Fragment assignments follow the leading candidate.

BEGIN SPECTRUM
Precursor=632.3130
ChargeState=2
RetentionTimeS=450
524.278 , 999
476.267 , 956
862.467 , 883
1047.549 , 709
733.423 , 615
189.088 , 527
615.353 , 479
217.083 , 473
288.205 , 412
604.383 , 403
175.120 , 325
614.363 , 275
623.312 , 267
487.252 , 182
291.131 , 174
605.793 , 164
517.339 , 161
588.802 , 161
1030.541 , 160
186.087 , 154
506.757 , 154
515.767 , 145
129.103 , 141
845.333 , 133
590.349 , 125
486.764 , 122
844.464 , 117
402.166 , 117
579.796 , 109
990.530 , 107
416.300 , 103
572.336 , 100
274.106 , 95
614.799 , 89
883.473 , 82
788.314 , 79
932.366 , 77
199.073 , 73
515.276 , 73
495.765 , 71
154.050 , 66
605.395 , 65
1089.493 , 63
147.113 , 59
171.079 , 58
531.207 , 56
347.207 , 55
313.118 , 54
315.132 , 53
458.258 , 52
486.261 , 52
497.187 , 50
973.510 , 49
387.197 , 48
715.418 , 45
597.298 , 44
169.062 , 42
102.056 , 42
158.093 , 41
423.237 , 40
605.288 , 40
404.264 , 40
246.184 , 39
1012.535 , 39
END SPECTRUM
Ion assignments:
y(1): 175.120
y(2): 288.205
y(3): 416.300
y(5): 604.383
y(6): 733.423
y(7): 862.467
y(8): 990.530
y(8) 2+: 495.765
y(9): 1047.549
y(9) 2+: 524.278
y(10) 2+: 588.802
b(2): 217.083
b(3): 274.106
b(4): 402.166
b(5): 531.207
y(1)-NH3: 158.093
y(6)-H2O: 715.418
y(7)-H2O: 844.464
y(8)-NH3: 973.510
y(8)-H2O 2+: 486.764
y(8)-NH3 2+: 487.252
y(9)-H2O 2+: 515.276
y(9)-NH3 2+: 515.767
y(10)-H2O 2+: 579.796
b(2)-H2O: 199.073
a(2): 189.088
p-H2O 2+: 623.312
int GQ: 186.087
int EGQ: 315.132
immonium E: 102.056
Possible peptides:
1. SEGQEESTKIR (confidence 0.99)
Elemental formula: C50H86N16O22
Precursor error: +0.9 ppm
Share of listed intensity explained: 64%
Backbone bonds with an ion: 9 of 10
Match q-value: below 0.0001
Organism: Nitratidesulfovibrio vulgaris
Measured neutral mass: 1262.611 Da
Residues the ladder does not order: S7-T8

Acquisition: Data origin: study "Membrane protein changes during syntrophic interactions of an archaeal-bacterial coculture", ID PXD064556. Species in the dataset: Nitratidesulfovibrio vulgaris str. Hildenborough and Methanococcus maripaludis S2. Sample conditions: material: whole cells; medium: CCMA medium, anaerobic, 37 °C; time: stationary phase. Protein cleavage by trypsin. Mass spectrometer: Orbitrap Exploris 480. Fragmentation method: HCD.